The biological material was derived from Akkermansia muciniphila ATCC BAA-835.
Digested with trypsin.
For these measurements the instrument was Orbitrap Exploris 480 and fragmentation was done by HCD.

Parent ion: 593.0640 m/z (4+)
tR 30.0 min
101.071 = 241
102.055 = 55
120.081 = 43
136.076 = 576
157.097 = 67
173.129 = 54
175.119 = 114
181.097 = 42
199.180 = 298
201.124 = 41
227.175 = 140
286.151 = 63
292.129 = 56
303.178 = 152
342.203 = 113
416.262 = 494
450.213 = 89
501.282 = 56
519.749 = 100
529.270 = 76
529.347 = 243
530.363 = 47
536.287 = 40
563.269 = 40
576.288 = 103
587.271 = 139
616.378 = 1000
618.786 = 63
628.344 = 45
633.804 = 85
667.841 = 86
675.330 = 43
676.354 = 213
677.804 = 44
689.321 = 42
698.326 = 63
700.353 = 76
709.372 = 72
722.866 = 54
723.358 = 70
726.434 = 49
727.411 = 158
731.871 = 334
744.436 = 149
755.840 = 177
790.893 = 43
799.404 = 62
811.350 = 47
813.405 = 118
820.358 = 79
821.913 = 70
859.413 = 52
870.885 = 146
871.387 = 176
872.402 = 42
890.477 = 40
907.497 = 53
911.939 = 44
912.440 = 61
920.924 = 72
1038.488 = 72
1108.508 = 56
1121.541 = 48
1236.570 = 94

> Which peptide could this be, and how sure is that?
LLDYVKREDMAQYQSLIQR (0.99)

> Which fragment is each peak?
101.071 -> imm. Q, 102.055 -> imm. E, 136.076 -> imm. Y, 173.129 -> internal SL-28, 175.119 -> y1, 199.180 -> a2, 201.124 -> internal SL, 227.175 -> b2, 286.151 -> y2-17, 292.129 -> internal QY, 303.178 -> y2, 342.203 -> b3, 416.262 -> y3, 529.270 -> internal KRED, 529.347 -> y4, 616.378 -> y5, 667.841 -> b11(2+), 722.866 -> b12-18(2+), 723.358 -> b12-17(2+), 727.411 -> y6-17, 731.871 -> b12(2+), 744.436 -> y6, 813.405 -> b13(2+), 890.477 -> y7-17, 907.497 -> y7, 911.939 -> b15-18(2+), 912.440 -> b15-17(2+)
Probably co-isolated: VGAGPFVTEDEDISNHLHSMGR (4+, m/z 592.78): 157.097 -> b2, 450.213 -> y4, 587.271 -> y5, 628.344 -> b7, 700.353 -> y6, 1038.488 -> y9